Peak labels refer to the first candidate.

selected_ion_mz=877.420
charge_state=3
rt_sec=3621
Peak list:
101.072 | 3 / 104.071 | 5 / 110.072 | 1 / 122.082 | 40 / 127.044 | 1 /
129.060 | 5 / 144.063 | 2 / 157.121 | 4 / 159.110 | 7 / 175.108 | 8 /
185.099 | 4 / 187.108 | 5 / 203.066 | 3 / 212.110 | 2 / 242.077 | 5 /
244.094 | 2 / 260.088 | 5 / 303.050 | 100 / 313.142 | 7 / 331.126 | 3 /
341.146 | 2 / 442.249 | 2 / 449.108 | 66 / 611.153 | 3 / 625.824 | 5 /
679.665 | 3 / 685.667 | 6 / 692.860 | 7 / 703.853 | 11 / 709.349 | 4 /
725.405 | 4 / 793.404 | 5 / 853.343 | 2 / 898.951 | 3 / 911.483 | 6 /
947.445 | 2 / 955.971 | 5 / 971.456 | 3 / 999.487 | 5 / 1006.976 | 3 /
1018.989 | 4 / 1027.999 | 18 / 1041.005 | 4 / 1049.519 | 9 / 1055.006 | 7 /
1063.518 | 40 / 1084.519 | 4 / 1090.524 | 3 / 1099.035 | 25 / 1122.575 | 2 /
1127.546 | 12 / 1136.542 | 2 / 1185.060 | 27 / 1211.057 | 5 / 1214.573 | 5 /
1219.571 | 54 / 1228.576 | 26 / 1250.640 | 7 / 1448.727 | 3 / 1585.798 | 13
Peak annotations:
175.108  y2
725.405  b6
911.483  b7
1122.575  b9
1250.640  b10
625.824  b10(2+)
1448.727  b12
1585.798  b13
793.404  b13(2+)
898.951  b15(2+)
955.971  b16(2+)
999.487  b17(2+)
1027.999  b18(2+)
1063.518  b19(2+)
1099.035  b20(2+)
1127.546  b21(2+)
1185.060  b22(2+)
1228.576  b23(2+)
1018.989  b18-H2O(2+)
1055.006  b19-NH3(2+)
1090.524  b20-NH3(2+)
1219.571  b23-H2O(2+)
187.108  int SV
203.066  int DS
242.077  int GDS-H2O
244.094  int AGD
260.088  int GDS
331.126  int AGDS
101.072  imm(Q)
110.072  imm(H)
Match: LAQQQRWPNQPTHPNNSGAAGDSVG
P(correct): 0.99
Modified residues: none
Calculated mass: 2629.2382 Da
Explained intensity: 49%
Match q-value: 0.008

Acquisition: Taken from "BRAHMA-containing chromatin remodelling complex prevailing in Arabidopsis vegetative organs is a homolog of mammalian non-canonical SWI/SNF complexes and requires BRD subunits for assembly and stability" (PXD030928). The sample was taken from Arabidopsis thaliana. Peptides were generated by digestion with trypsin. The spectra were recorded on Orbitrap Exploris 480.